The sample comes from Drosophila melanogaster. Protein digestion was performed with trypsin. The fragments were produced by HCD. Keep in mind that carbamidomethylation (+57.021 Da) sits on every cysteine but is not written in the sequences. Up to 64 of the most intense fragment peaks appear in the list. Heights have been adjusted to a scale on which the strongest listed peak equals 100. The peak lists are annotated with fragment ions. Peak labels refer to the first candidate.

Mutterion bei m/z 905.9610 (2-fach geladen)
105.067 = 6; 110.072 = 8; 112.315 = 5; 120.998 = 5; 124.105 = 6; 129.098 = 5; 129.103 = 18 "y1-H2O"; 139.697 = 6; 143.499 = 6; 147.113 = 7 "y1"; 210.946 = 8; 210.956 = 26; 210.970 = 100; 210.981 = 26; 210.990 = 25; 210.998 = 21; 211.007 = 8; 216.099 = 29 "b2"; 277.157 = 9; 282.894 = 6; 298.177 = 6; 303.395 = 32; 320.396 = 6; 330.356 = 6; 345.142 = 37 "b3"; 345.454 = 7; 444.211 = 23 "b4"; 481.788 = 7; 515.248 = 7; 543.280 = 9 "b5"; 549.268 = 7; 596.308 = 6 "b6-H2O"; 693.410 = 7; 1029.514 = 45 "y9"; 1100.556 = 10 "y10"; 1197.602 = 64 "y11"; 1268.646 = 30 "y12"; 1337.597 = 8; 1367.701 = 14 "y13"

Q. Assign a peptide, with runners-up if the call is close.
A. SQEVVAPAPPSEETLEK (near certain, 99%)

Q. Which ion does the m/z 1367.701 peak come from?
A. m/z 1367.701 is y13: the last 13 residues (VAPAPPSEETLEK), charge 1+.